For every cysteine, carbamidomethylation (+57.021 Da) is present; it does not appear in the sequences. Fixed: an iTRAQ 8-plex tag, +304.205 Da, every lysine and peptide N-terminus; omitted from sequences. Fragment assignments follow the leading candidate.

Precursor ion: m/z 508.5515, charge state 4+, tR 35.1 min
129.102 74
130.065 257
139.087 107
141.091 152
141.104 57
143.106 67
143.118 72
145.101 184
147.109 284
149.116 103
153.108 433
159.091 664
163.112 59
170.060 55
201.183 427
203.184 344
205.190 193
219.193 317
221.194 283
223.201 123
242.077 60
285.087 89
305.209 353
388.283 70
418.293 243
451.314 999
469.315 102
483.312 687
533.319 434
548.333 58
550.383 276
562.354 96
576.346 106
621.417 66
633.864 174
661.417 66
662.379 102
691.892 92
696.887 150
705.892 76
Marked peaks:
y1 +K 451.314
y2 +V 550.383
y3 +A 621.417
b1 +I 418.293
b2 +D 533.319
b3++ +K 483.312
b4++ +W 576.346
b5++ +D 633.864
b6++ +G 662.379
b7++ +S 705.892
b7-H2O++ 696.887
internal DK 548.333
immonium W 159.091
whole tag 305.209
Top candidate: IDKWDGSAVK
Confidence: 99%
Mods: only the fixed ones | Elemental formula: C71[13C]21H151N22[15N]3O25 | Theoretical neutral mass: 2030.1929 Da | Precursor error: -7.8 ppm | Explained intensity: 51% | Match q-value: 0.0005 | Precursor neutral mass: 2030.177 Da

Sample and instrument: Species sampled: Capra hircus. Experimental condition: strain: Anhui white goat; material: ovary; itraq mix: prepubertal and pubertal ovaries. Protease for the digest: trypsin. Spectrometer: Q Exactive HF.